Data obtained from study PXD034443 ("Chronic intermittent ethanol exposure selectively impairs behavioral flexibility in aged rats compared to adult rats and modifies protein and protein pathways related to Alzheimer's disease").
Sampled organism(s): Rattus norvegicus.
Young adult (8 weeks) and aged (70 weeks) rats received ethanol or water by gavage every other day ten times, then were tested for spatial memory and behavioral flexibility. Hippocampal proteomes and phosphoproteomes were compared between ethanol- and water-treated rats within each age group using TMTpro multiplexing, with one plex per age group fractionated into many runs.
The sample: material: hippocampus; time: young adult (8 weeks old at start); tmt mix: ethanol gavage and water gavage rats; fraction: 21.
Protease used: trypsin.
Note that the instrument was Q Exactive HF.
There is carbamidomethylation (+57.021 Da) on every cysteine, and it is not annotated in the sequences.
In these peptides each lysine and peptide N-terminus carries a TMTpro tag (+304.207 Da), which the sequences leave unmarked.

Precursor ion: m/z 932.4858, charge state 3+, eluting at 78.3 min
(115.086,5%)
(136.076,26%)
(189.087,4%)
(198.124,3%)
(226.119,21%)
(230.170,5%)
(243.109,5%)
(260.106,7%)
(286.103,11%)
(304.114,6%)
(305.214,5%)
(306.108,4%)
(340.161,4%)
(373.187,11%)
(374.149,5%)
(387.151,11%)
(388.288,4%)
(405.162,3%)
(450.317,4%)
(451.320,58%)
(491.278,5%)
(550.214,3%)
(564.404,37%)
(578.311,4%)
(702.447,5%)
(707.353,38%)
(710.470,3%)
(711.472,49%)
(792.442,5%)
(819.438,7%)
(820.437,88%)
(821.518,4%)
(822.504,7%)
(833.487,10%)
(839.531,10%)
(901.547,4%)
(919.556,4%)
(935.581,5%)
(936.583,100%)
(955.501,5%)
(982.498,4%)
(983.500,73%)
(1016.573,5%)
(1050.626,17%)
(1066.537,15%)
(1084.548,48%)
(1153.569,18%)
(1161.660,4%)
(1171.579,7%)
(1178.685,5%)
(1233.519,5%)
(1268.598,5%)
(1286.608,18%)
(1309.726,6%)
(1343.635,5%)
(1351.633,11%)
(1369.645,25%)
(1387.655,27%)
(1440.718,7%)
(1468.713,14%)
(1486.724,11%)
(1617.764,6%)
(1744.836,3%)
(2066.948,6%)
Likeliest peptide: GESELYTSDTVMQNPQFIK (99%)
Modified residues: only the fixed ones | Formula: C111[13C]14H197N25[15N]4O40S | Calculated monoisotopic mass: 2794.4344 Da | Precursor error: +0.4 ppm | Bond coverage: 17 of 18 | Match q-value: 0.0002 | Species: Rattus norvegicus | Order not fixed by the main ion series: G1-E2
Peak identities: 936.58 (y5); 820.44 (b5); 983.50 (b6); 451.32 (y1); 711.47 (y3); 1084.55 (b7); 707.35 (b4); 564.40 (y2); 1387.66 (b10); 136.08 (Imm-Y); 1369.65 (b10-H2O); 226.12 (internal PQ); 1286.61 (b9); 1153.57 (b8-H2O); 1050.63 (y6); 1066.54 (b7-H2O); 1468.71 (b11-H2O); 373.19 (internal PQF); 1486.72 (b11); 286.10 (internal TSD-H2O); 839.53 (y4); 822.50 (y4-NH3); 1171.58 (b8); 260.11 (internal MQ); 1617.76 (b12); 304.11 (internal TSD); 1309.73 (y8); 491.28 (b2); 1268.60 (b9-H2O); 305.21 (tag ion); 243.11 (internal QN); 1178.69 (y7); 374.15 (internal MQN); 792.44 (a5); 955.50 (a6); 821.52 (y4-H2O); 1161.66 (y7-NH3); 340.16 (internal QNP); 919.56 (y5-NH3); 189.09 (internal TS); 578.31 (b3); 198.12 (internal PQ-CO); 405.16 (internal TSDT)